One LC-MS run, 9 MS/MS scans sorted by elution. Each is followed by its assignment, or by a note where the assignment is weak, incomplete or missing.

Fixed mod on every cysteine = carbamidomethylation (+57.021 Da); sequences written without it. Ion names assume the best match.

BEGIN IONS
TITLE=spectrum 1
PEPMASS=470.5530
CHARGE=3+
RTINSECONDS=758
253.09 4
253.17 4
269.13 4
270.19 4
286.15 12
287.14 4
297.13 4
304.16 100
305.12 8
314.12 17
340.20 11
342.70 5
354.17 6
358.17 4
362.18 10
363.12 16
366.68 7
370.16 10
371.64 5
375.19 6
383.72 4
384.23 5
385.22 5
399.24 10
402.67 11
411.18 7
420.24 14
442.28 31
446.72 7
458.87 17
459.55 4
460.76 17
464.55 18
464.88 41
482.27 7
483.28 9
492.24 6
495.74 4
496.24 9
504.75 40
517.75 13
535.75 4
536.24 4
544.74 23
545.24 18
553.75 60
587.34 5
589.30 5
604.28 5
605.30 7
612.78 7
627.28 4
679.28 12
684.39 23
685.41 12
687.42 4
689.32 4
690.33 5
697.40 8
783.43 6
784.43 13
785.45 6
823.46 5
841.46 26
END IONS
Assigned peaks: none made
Top hit: unassigned

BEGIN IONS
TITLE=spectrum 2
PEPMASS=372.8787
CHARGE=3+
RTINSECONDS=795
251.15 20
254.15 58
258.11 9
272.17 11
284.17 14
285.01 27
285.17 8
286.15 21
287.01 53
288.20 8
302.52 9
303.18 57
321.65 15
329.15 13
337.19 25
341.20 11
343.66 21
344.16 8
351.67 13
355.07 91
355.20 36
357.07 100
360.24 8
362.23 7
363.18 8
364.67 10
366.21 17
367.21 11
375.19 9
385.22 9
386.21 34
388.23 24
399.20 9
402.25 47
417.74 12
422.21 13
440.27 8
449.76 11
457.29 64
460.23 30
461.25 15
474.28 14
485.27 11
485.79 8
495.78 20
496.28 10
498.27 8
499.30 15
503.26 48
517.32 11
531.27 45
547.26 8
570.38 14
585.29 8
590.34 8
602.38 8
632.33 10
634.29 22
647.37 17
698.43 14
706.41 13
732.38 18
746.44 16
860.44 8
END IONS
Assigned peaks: y3 +GKR at 360.24 | y4 +P at 457.29 | y5 +I at 570.38 | y6 +Q at 698.43 | y8++ +AE at 449.76 | y9++ +A at 485.27 | b5 at 547.26 | y4-NH3 at 440.27 | y6-NH3++ at 341.20 | parent-NH3+++ at 367.21
Top hit: FAAEQIPGKR [0.80]

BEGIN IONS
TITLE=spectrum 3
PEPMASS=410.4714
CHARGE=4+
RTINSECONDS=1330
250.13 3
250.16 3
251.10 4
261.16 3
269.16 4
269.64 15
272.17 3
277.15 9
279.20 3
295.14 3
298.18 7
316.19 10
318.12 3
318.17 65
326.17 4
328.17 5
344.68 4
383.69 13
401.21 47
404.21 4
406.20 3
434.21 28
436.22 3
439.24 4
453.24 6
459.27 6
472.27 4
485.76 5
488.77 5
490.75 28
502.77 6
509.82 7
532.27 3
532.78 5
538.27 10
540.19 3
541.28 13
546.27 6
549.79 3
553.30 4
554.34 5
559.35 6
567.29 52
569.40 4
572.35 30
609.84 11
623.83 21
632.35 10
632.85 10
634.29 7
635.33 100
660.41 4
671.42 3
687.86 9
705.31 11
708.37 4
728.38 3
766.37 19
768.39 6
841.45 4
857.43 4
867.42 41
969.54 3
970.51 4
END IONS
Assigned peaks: y9++ at 553.30 | b2 +YL at 277.15 | b3 +E at 406.20 | b7++ at 453.24 | b8++ +V at 502.77 | b9++ +E at 567.29 | b10++ +I at 623.83 | b11++ +Q at 687.86 | b12-H2O++ at 728.38
Top hit: YLEKPHHVEIQVF [0.99]
Formula: C78H115N19O20 | Monoisotopic mass: 1637.8566 Da | Precursor mass error: -0.1 ppm | Bond coverage: 8 of 12 | Species: Myxococcus xanthus | Specificity: one end was not made by the enzyme

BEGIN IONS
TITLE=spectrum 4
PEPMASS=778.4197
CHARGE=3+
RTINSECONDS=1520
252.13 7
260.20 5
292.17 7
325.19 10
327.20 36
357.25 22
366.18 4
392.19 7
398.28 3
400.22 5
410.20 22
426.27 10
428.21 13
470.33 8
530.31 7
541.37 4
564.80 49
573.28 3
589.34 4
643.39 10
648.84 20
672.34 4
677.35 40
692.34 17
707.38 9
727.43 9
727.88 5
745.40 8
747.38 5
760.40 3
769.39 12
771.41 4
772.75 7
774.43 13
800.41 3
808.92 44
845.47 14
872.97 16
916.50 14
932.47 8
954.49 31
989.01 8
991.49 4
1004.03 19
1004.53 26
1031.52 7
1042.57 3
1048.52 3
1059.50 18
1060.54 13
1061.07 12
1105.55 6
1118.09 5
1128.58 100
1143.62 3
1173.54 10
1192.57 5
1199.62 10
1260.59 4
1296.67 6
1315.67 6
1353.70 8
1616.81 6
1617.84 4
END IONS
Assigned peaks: y2 +LK at 260.20 | y3 +P at 357.25 | y4 +L at 470.33 | y14++ at 760.40 | y15 +P at 1616.81 | y15++ at 808.92 | y16++ +K at 872.97 | y17++ +Y at 954.49 | y18++ +V at 1004.03 | y19+++ +I at 707.38 | y20+++ +N at 745.40 | b3 +VNI at 327.20 | b4 +V at 426.27 | b5 +Y at 589.34 | b17++ at 932.47 | b18++ +L at 989.01 | y15-NH3++ at 800.41 | a4 at 398.28 | parent-NH3+++ at 772.75 | y18++ M+1 at 1004.53
Top hit: VNIVYKPATGNAQEQVELPLK plus a sodium ion in place of a proton (+21.982 Da), site not determined [0.40]

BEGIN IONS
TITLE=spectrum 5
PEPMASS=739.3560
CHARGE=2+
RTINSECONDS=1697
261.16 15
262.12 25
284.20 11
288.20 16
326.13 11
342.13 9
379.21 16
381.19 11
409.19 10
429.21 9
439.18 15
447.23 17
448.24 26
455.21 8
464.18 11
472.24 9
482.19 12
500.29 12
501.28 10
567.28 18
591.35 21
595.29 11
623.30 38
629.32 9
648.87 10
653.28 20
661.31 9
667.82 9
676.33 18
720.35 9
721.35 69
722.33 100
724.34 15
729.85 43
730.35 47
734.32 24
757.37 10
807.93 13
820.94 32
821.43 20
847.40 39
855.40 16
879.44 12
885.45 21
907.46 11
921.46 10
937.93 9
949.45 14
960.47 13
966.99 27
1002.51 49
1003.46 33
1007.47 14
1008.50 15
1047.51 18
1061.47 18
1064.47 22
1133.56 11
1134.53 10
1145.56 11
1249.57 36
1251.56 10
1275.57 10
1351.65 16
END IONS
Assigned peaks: y6 at 661.31 | y8 +PP at 855.40 | b4 at 455.21 | b6 +PA at 623.30 | b7 +P at 720.35 | b10 +PED at 1061.47 | b12 +VD at 1275.57 | y12-H2O at 1249.57 | parent-H2O++ at 730.35
Top hit: LPEDPAPPEDVDAL [0.85]
Formula: C65H100N14O25 | Monoisotopic mass: 1476.6984 Da | Precursor mass error: -0.6 ppm | Bond coverage: 6 of 13 | Species: Myxococcus xanthus | Specificity: one end was not made by the enzyme

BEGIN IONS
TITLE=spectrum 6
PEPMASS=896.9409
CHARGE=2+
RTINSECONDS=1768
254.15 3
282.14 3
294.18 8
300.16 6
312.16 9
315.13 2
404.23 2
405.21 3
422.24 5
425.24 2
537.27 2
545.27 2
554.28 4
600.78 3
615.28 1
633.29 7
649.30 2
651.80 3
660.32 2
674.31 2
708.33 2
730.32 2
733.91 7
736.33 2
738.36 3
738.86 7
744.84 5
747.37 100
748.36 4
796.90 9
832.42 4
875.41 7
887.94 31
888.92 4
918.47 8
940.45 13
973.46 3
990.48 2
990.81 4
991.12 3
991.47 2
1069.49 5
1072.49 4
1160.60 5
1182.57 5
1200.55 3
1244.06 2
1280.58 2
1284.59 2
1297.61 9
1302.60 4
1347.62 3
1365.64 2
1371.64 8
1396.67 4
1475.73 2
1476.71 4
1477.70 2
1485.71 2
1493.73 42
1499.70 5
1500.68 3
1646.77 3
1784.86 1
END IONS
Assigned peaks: y2 +FK at 294.18 | y3 +Q at 422.24 | y4 +D at 537.27 | y6 +GN at 708.33 | y8 +PL at 918.47 | y10 +LE at 1160.60 | y11 +D[+21.9819] at 1297.61 | y11++ at 649.30 | y12 +V at 1396.67 | y13 +P at 1493.73 | y13++ at 747.37 | y14++ +V at 796.90 | y15++ +A at 832.42 | b3 +EAV at 300.16 | b6 +PVD[+21.9819] at 633.29 | b8 +LE at 875.41 | b13 at 1371.64 | b14 +Q at 1499.70 | b15 +F at 1646.77 | y3-H2O at 404.23 | y3-NH3 at 405.21 | y11-NH3 at 1280.58 | y13-H2O at 1475.73 | y13-NH3 at 1476.71 | y13-H2O++ at 738.36 | y13-NH3++ at 738.86 | b3-H2O at 282.14 | b6-H2O at 615.28 | parent-H2O++ at 887.94
Top hit: EAVPVDLEPLGNDQFK with a sodium ion in place of a proton (+21.982 Da) (unlocalised) [0.90]
Species: Myxococcus xanthus

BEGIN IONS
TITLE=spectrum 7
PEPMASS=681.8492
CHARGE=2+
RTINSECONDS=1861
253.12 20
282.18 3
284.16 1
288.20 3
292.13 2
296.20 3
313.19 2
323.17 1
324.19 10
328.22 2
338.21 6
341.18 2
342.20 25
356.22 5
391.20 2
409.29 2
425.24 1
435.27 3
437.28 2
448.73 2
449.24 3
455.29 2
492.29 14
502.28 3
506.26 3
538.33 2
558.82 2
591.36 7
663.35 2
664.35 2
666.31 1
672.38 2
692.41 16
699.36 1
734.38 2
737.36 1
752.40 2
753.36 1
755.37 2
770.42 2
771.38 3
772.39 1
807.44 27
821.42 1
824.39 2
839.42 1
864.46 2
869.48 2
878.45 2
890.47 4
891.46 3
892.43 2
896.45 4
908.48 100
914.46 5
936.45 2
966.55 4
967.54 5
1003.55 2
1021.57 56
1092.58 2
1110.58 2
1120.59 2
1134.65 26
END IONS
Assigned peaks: y2 +SF at 253.12 | y4 +PV at 449.24 | y5 +G at 506.26 | y11 at 936.45 | b3 +ELL at 356.22 | b8 at 699.36 | b9 +A at 770.42 | b11 +SG at 914.46 | b13 +PV at 1110.58 | b3-H2O at 338.21 | b9-H2O at 752.40 | b10-H2O at 839.42 | b11-H2O at 896.45 | b13-H2O at 1092.58 | a3 at 328.22
Top hit: ELLAGGGTASGPVSF [0.90]
Formula: C60H95N15O21 | Monoisotopic mass: 1361.6827 Da | Precursor mass error: +0.8 ppm | Bond coverage: 7 of 14 | Species: Myxococcus xanthus | Specificity: one end was not made by the enzyme

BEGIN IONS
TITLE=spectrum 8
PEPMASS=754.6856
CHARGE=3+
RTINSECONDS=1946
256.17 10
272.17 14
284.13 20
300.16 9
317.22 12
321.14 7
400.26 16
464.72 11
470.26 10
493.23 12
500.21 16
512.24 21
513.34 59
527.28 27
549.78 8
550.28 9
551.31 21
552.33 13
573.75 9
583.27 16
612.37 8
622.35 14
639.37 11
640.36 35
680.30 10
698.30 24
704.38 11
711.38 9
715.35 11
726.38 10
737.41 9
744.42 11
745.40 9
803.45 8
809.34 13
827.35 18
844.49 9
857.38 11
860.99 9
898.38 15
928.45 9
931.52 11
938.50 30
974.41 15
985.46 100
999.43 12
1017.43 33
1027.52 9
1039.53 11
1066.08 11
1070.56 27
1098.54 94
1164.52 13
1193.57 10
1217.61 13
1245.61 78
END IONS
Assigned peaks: y10 at 1017.43 | y11 +F at 1164.52 | b8 at 928.45 | b8++ at 464.72 | b9 +G at 985.46 | b9++ at 493.23 | b10 +I at 1098.54 | b10++ at 549.78 | b11 +F at 1245.61 | y10-H2O at 999.43 | a11 at 1217.61 | int(PEG) at 284.13 | int(EGL) at 300.16 | int(PEGLD) at 512.24 | int(PEGLDA) at 583.27 | b10++ M+1 at 550.28
Top hit: DRVELDEAGIFPEGLDADEAT [0.90]
Formula: C96H148N24O39 | Monoisotopic mass: 2261.0336 Da | Precursor mass error: +0.6 ppm | Bond coverage: 4 of 20 | Species: Myxococcus xanthus | Specificity: one end was not made by the enzyme

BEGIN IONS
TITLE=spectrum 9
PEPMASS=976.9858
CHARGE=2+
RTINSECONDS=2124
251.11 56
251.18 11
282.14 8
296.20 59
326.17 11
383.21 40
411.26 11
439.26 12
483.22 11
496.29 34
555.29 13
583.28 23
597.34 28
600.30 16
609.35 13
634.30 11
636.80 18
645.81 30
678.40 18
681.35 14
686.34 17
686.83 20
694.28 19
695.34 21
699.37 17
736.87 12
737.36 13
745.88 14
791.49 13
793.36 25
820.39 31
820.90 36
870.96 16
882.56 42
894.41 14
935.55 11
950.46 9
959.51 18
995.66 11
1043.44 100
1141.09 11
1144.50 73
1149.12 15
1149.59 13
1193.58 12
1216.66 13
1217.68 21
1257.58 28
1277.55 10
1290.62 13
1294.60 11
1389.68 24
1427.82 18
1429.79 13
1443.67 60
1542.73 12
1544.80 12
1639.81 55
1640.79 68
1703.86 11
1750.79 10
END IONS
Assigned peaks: y2 +TM at 251.11 | y10 at 1043.44 | y11 +T at 1144.50 | y12 +I at 1257.58 | y13 +W at 1443.67 | y14 +V at 1542.73 | y15++ +P at 820.39 | b4 at 411.26 | b3-H2O at 296.20 | b6-H2O at 678.40 | b7-H2O at 791.49 | int(PVW) at 383.21 | int(PVWI) at 496.29 | int(PVWIT) at 597.34 | y15++ M+1 at 820.90
Top hit: LTVPVWITPGHADDTVTM [0.90]
Formula: C88H137N21O27S | Monoisotopic mass: 1951.9713 Da | Precursor mass error: -7.3 ppm | Bond coverage: 7 of 17 | Species: Myxococcus xanthus | Specificity: one end was not made by the enzyme

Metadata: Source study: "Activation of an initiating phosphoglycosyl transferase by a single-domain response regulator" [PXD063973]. Sample organism: Myxococcus xanthus DK 1622. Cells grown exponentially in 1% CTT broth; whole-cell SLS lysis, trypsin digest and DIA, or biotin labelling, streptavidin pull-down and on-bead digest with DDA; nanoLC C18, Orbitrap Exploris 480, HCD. Cleavage enzyme: trypsin. Instrument: Orbitrap Exploris 480; fragmentation: HCD.